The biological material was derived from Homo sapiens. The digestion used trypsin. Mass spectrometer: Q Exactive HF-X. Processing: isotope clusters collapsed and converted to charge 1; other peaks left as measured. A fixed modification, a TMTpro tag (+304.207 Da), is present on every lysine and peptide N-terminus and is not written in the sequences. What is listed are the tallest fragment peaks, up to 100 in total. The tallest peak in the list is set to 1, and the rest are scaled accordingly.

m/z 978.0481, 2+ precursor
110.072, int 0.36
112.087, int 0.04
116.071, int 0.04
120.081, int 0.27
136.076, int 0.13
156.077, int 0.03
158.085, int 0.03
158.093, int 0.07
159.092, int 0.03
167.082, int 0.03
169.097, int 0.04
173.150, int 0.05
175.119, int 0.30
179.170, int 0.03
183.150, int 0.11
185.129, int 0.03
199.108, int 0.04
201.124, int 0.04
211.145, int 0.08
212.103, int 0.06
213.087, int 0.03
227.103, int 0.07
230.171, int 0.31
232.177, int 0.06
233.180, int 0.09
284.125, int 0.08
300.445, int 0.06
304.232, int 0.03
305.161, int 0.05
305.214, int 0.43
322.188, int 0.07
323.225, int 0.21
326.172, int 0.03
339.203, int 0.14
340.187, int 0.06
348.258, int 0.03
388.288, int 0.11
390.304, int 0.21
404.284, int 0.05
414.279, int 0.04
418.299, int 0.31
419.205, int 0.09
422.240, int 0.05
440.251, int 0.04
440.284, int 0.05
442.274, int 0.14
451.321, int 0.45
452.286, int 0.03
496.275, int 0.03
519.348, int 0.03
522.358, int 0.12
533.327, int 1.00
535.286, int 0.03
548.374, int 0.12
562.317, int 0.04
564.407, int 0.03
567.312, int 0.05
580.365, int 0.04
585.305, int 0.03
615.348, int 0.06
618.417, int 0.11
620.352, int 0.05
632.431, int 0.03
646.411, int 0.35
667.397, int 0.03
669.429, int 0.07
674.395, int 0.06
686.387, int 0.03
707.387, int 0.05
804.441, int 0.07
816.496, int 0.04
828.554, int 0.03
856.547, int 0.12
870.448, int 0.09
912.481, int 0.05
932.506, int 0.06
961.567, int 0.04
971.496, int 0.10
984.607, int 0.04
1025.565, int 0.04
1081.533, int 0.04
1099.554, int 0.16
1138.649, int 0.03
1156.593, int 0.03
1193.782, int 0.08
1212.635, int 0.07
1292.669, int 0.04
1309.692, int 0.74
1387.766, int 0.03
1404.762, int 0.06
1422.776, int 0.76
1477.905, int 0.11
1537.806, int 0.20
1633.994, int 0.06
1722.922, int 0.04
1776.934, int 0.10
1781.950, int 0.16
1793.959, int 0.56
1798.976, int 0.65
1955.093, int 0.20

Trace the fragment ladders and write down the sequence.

Neutral mass 1954.082 Da (precursor m/z 978.0481, 2+).

y series | from C-terminus | start H2O + H+ (19.018):
y1 175.119: +156.101 = R
y2 322.188: +147.069 = F
y ion 620.352: +298.164 = a gap, left open
y ion 707.387: +87.035 = S
y ion 870.448: +163.061 = Y
y ion 971.496: +101.048 = T
y ion 1099.554: +128.058 = Q
y ion 1212.635: +113.081 = L/I
y ion 1309.692: +97.057 = P
y ion 1422.776: +113.084 = L/I
y ion 1537.806: +115.030 = tentatively D
Gap from the last y ion to MH+: 417.28 = L/I with the terminal +304.21

b ladder, starting at 1.007 for a proton, read from the N-terminus:
b1 418.299: +417.292 = L/I with the terminal +304.21
b2 533.327: +115.028 = tentatively D
b3 646.411: +113.084 = L/I
b5 856.547: +210.136 = a gap that could be L/I + P
b6 984.607: +128.060 = Q

Sequence with mass gaps: L{115.028}LPLQTYS{298.164}FR. L stands for leucine or isoleucine, which have the same mass.

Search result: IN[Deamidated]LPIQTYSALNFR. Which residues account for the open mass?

N[Deamidated] accounts for the 115.028 gap (calc. 115.027).
ALN accounts for the 298.164 gap (calc. 298.164).
Whole peptide: calculated 1954.085 Da, measured 1954.082.

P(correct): 0.99
Fragment ions:
* 533.327 = b2
* 1422.776 = y12
* 1309.692 = y11
* 305.214 = cleaved tag
* 646.411 = b3
* 418.299 = b1
* 175.119 = y1
* 120.081 = F immonium
* 390.304 = a1
* 1955.093 = precursor
* 1537.806 = y13
* 1099.554 = y9
* 339.203 = internal PIQ
* 136.076 = Y immonium
* 856.547 = b5
* 618.417 = a3
* 183.150 = internal LP-CO
* 971.496 = y8
* 870.448 = y7
* 419.205 = y3-NH3
* 211.145 = internal LP
* 158.093 = y1-NH3
* 1212.635 = y10
* 322.188 = y2
* 1404.762 = y12-H2O
* 305.161 = y2-NH3
* 707.387 = y6
* 620.352 = y5
* 984.607 = b6
* 440.251 = internal PIQT
* 112.087 = R-NH3 immonium
* 1292.669 = y11-NH3
* 452.286 = internal LPIQ
* 326.172 = internal N[Deamidated]LP
* 828.554 = a5
* 185.129 = internal AL